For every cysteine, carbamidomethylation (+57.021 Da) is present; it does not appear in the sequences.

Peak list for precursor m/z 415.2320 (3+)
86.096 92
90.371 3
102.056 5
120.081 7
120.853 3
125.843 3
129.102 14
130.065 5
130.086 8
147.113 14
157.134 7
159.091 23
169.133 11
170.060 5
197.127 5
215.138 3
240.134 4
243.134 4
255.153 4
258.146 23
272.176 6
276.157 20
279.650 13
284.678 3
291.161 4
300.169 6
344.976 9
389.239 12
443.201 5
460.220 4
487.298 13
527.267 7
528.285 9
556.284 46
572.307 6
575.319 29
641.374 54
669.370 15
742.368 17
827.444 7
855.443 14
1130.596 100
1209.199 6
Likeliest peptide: INRDGIWIEK
Confidence: very strong
Modified residues: none
Intensity explained: 78%
Cleavages seen: 6 of 9
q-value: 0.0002
Precursor neutral mass: 1242.674 Da
Fragment assignments:
86.096 92 immonium L/I
90.371 3 ?
102.056 5 immonium E
120.081 7 ?
120.853 3 ?
125.843 3 ?
129.102 14 y1-H2O+
130.065 5 ?
130.086 8 y1-NH3+
147.113 14 y1+
157.134 7 ?
159.091 23 immonium W
169.133 11 ?
170.060 5 ?
197.127 5 ?
215.138 3 IE-CO internal
240.134 4 ?
243.134 4 IE internal
255.153 4 ?
258.146 23 y2-H2O+
272.176 6 IW-CO internal
276.157 20 y2+
279.650 13 y4-NH3++
284.678 3 ?
291.161 4 ?
300.169 6 IW internal
344.976 9 ?
389.239 12 y3+
443.201 5 NRDG internal
460.220 4 ?
487.298 13 ?
527.267 7 ?
528.285 9 ?
556.284 46 b5+
572.307 6 ?
575.319 29 y4+
641.374 54 a6+
669.370 15 b6+
742.368 17 ?
827.444 7 ?
855.443 14 b7+
1130.596 100 y9+
1209.199 6 ?

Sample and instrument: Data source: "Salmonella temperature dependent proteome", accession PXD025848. Organism of origin: Salmonella enterica subsp. enterica serovar Typhimurium str. 14028S. Conditions of this sample: strain: 14028s (NCTC 12023); genotype: wild type; material: whole cell lysate; treatment: growth temperature 20 °C; medium: LB medium. The digestion used trypsin. Tandem mass spectra were obtained on Q Exactive.